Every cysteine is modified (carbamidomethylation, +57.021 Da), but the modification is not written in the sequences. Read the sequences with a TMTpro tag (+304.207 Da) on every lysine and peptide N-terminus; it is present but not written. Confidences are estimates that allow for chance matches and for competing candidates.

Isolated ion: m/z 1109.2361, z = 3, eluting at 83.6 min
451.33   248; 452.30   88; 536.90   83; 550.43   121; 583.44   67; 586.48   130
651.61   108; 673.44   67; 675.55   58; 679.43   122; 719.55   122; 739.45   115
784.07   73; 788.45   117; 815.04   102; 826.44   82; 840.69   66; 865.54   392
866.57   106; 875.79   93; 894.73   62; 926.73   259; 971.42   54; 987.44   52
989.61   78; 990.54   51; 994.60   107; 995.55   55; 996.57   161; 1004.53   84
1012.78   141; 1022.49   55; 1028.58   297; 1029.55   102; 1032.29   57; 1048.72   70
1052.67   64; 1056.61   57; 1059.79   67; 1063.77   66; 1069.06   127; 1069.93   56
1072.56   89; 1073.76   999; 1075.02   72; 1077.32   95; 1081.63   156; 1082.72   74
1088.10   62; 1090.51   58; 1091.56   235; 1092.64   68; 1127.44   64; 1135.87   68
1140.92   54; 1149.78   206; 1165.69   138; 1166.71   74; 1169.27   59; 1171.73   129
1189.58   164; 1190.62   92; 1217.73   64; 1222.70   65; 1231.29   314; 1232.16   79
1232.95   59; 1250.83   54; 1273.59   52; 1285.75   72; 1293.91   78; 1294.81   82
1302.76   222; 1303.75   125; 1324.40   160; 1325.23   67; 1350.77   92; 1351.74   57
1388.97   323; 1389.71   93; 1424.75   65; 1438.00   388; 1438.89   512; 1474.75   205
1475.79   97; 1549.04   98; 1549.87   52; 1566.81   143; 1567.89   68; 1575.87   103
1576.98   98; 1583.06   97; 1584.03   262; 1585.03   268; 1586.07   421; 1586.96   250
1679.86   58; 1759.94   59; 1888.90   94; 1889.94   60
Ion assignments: 451.33 y1, 550.43 y2, 679.43 y3, 865.54 y4, 1028.58 y5, 1165.69 y6, 583.44 y6++, 1350.77 y8, 719.55 y9++, 1566.81 y10, 784.07 y10++, 1679.86 y11, 840.69 y11++, 875.79 y12++, 926.73 y13++, 1012.78 y15++, 1069.06 y16++, 1169.27 y18++, 1250.83 y19++, 1438.00 y23++, 739.45 b4, 826.44 b5, 989.61 b6, 1090.51 b7, 1189.58 b8, 1302.76 b9, 1474.75 b11, 1575.87 b12, 788.45 b12++, 1759.94 b14, 1888.90 b15, 1149.78 b19++, 1231.29 b20++, 1324.40 b21++, 1388.97 b22++, 971.42 b6-H2O, 815.04 b13-H2O++, 866.57 y4 M+1, 990.54 b6 M+1, 1029.55 y5 M+1, 1166.71 y6 M+1, 1190.62 b8 M+1, 1303.75 b9 M+1, 1351.74 y8 M+1, 1475.79 b11 M+1, 1567.89 y10 M+1, 1576.98 b12 M+1, 1889.94 b15 M+1
Proposed peptides:
#1 FTGESYTVLGDTAIESGQHYWEVK | 0.99
Chemical formula: C139[13C]14H227N31[15N]4O47
Error: +2.0 ppm
Intensity explained: 50%
Cleavages seen: 19 of 23
Protein match: FSD1-like protein (FSD1L, Q9BXM9)
Position in protein: 367-390
Observed mass: 3324.686 Da
Stretches of unproven order: T2-E4, G10-D11, G17-Q18

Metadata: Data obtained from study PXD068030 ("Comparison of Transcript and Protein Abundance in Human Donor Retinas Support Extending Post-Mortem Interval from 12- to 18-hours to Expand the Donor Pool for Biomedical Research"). Sample species: Homo sapiens. The sample: material: retina (macular punch inferior to fovea); mixed in multiplex: post-mortem interval 12 h and 18 h, 7 donors; fraction: high pH fraction 27% acetonitrile. The peptides result from digestion with trypsin. Spectra were acquired by CID fragmentation; the instrument was Orbitrap Eclipse. MS2 resolution: low (0.5 m/z tolerance).